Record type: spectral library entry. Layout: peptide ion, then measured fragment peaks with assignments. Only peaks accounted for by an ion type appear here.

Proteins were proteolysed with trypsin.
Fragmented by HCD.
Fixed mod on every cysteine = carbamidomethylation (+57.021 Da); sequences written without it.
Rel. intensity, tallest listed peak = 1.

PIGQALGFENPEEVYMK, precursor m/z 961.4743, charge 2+
	136.076(0.28) (Y immonium)
	147.113(0.22) (y1)
	171.113(0.13) (internal IG)
	183.150(1.00) (a2)
	186.088(0.20) (internal GQ)
	199.108(0.08) (internal PE-CO)
	211.144(0.41) (b2)
	227.103(0.12) (internal PE)
	257.124(0.29) (internal GQA)
	268.165(0.28) (b3)
	278.154(0.25) (y2)
	299.172(0.09) (internal IGQ)
	356.146(0.32) (internal PEE)
	368.233(0.14) (a4)
	370.212(0.11) (internal IGQA)
	396.226(0.46) (b4)
	439.268(0.19) (a5)
	441.219(0.50) (y3)
	450.237(0.14) (b5-NH3)
	455.214(0.15) (internal PEEV)
	467.262(0.45) (b5)
	540.284(0.24) (y4)
	552.353(0.17) (a6)
	580.347(0.18) (b6)
	669.333(0.09) (y5)
	895.427(0.36) (y7)
	1009.471(0.27) (y8)
	1027.516(0.23) (b10)
	1138.519(0.13) (y9)
	1342.598(0.55) (y11)
	1455.674(0.28) (y12)
	1526.728(0.18) (y13)
	1711.772(0.18) (y15)
Match confidence: 99%

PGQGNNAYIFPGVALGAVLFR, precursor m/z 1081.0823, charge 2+
	155.082(0.05) (b2)
	175.119(0.08) (y1)
	283.142(0.15) (b3)
	437.178(0.11) (b5-NH3)
	454.207(0.10) (b5)
	551.225(0.19) (b6-NH3)
	622.259(0.24) (b7-NH3)
	639.281(0.09) (b7)
	662.397(0.08) (y6)
	785.323(0.11) (b8-NH3)
	802.356(0.11) (b8)
	846.521(0.19) (y8)
	898.400(0.13) (b9-NH3)
	915.436(0.23) (b9)
	1062.506(0.10) (b10)
	1099.662(1.00) (y11)
	1246.736(0.73) (y12)
	1359.830(0.34) (y13)
	1522.889(0.38) (y14)
	1593.923(0.18) (y15)
	1707.963(0.20) (y16)
Match confidence: 99%

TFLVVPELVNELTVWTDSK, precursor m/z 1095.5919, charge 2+
	185.165(0.09) (internal LV-CO)
	199.108(0.05) (internal PE-CO)
	213.160(0.09) (internal LV)
	221.129(0.45) (a2)
	227.103(0.18) (internal PE)
	233.165(0.05) (internal FL-CO)
	234.144(0.06) (y2)
	249.124(0.73) (b2)
	261.160(0.12) (internal FL)
	296.197(0.05) (internal VVP)
	340.188(0.15) (internal PEL)
	344.195(0.06) (b3-H2O)
	362.208(1.00) (b3)
	433.282(0.22) (a4)
	439.257(0.11) (internal VPEL)
	443.267(0.11) (b4-H2O)
	450.221(0.11) (y4)
	461.276(0.58) (b4)
	560.347(0.08) (b5)
	636.301(0.37) (y5)
	682.345(0.12) (internal PELVNE)
	735.371(0.15) (y6)
	836.413(0.17) (y7)
	865.444(0.08) (y15^2)
	949.505(0.13) (y8)
	1192.583(0.16) (y10)
	1387.713(0.08) (y12-NH3)
	1630.835(0.76) (y14)
	1729.912(0.08) (y15)
	1730.921(0.11) (y15 isotope)
Match confidence: 99%

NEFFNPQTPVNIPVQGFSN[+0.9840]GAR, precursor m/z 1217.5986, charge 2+
	175.119(0.08) (y1)
	216.098(0.07) (a2)
	226.119(0.14) (internal PQ)
	244.093(0.27) (b2)
	262.119(0.05) (internal FN)
	267.149(0.06) (internal FF-CO)
	295.144(0.05) (internal FF)
	303.178(0.67) (y3)
	309.156(0.08) (internal PQT-H2O)
	311.173(0.07) (internal PVN)
	327.167(0.26) (internal PQT)
	340.161(0.04) (internal NPQ)
	363.169(0.04) (a3)
	373.151(0.04) (b3-H2O)
	391.161(0.49) (b3)
	400.195(0.06) (y4-H2O)
	409.188(0.06) (internal FFN)
	418.205(0.16) (y4)
	424.184(0.03) (internal EFF)
	424.255(0.05) (internal PVNI)
	441.209(0.05) (internal NPQT)
	505.233(0.11) (y5)
	523.288(0.04) (internal PQTPV)
	538.231(0.11) (b4)
	635.250(0.04) (b5-NH3)
	637.333(0.05) (internal PQTPVN)
	652.276(0.08) (b5)
	709.325(0.14) (y7)
	728.880(0.03) (y14^2)
	837.386(0.08) (y8)
	860.364(0.04) (b7-NH3)
	883.453(0.05) (y17-NH3^2)
	891.964(0.07) (y17^2)
	960.424(0.04) (b8-H2O)
	978.431(0.08) (b8)
	1016.482(0.05) (y10-NH3)
	1033.506(1.00) (y10)
	1146.594(0.12) (y11)
	1260.633(0.20) (y12)
	1359.714(0.04) (y13)
	1401.681(0.05) (b12)
	1456.757(0.84) (y14)
	1557.811(0.15) (y15)
	1558.802(0.20) (y15 isotope)
	1782.917(0.46) (y17)
	1896.948(0.10) (y18)
Match confidence: 99%

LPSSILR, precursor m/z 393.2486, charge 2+
	60.045(0.03) (S immonium)
	70.066(0.75) (P immonium)
	86.097(1.00) (L/I immonium)
	112.087(0.02) (R-NH3 immonium)
	157.098(0.07) (internal PS-CO)
	158.091(0.02) (y1-NH3)
	173.128(0.03) (internal SI-CO)
	175.119(0.16) (y1)
	183.113(0.06) (internal SI-H2O)
	183.149(0.06) (a2)
	185.092(0.06) (internal PS)
	201.124(0.08) (internal SI)
	211.144(0.03) (b2)
	271.176(0.03) (y2-NH3)
	288.203(0.04) (y2)
	327.699(0.02) (y6-H2O^2)
	336.706(0.26) (y6^2)
	401.286(0.03) (y3)
	488.321(0.12) (y4)
	557.343(0.02) (y5-H2O)
	575.351(0.34) (y5)
	672.407(0.13) (y6)
Match confidence: 99%